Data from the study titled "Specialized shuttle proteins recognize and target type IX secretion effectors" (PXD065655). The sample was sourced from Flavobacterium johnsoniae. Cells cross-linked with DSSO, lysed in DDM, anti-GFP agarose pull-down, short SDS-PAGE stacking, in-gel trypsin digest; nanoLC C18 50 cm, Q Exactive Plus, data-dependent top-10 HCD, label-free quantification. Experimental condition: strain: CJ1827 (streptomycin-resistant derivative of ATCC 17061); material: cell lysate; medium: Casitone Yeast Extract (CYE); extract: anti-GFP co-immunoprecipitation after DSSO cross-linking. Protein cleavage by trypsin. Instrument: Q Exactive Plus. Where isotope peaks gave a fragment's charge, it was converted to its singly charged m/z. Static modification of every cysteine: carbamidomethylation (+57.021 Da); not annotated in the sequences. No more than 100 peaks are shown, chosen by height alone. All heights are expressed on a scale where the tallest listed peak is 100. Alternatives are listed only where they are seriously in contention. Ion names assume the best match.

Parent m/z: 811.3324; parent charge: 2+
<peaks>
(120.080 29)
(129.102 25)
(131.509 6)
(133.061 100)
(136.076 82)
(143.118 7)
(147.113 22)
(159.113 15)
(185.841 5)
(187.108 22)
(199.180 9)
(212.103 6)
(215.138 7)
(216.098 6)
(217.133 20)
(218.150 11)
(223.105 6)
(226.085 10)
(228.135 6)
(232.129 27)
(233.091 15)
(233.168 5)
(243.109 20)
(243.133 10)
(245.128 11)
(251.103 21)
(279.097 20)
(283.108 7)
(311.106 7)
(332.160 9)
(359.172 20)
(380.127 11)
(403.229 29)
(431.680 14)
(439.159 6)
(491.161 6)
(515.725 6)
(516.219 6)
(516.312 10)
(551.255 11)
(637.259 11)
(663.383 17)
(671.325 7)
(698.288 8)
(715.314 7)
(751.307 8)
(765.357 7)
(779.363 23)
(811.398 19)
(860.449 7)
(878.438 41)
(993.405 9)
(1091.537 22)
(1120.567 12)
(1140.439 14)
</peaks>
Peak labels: 133.061: y1 +N; 232.129: y2 +V; 279.097: b2 +YD; 637.259: b5 +PFN; 751.307: b6 +N; 993.405: b8 +NQ; 1140.439: b9 +M[+15.9949]; 251.103: a2; 359.172: internal PFN; 715.314: internal PFNNNQ; 120.080: imm(F); 136.076: imm(Y)
Best hit: YDPFNNNQM[+15.9949]YSVN (99%)
Modifications: oxidation on M9 | Molecular formula: C70H96N18O25S | Share of listed intensity explained: 40% | Backbone bonds with an ion: 7 of 12 | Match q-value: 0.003 | Taxon: Flavobacterium johnsoniae | Precursor neutral mass: 1620.650 Da | Peptide ends: one end was not made by the enzyme